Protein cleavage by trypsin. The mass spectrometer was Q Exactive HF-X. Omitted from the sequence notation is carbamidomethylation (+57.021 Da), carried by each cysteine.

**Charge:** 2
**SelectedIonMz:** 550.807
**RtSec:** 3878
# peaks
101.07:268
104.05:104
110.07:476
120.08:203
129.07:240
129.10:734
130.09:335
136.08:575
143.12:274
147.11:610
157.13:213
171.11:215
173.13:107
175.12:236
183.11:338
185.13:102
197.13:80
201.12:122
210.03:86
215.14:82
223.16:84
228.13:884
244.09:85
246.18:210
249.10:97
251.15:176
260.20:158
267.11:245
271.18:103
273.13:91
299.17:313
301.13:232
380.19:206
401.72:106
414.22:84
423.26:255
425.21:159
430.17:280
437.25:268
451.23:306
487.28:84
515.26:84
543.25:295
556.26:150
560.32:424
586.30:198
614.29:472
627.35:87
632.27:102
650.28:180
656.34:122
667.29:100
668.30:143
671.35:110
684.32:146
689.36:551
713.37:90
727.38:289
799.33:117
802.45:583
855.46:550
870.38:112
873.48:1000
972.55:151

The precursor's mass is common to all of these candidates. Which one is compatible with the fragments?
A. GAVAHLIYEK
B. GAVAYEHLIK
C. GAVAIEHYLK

C fits best. Matched fragment ions of the b and y series: 9 for A, 10 for B and 13 for C.

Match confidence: 0.99
Annotation: y7 = 873.48 | b3 = 228.13 | y1-H2O = 129.10 | y1 = 147.11 | y6 = 802.45 | Imm-Y = 136.08 | y5 = 689.36 | Imm-H = 110.07 | y4 = 560.32 | y1-NH3 = 130.09 | b4 = 299.17 | internal AIEH = 451.23 | internal IEHY = 543.25 | internal EHY = 430.17 | internal AV-CO = 143.12 | y7^2+ = 437.25 | a2 = 101.07 | y3 = 423.26 | internal EH = 267.11 | b2 = 129.07 | internal HY = 301.13 | internal AV = 171.11 | internal AI-CO = 157.13 | internal IEH = 380.19 | y2 = 260.20 | y8 = 972.55 | y5-H2O = 671.35 | y6^2+ = 401.72 | a4 = 271.18 | internal AI = 185.13 | internal EH-H2O = 249.10 | internal HY-CO = 273.13 | internal HYL = 414.22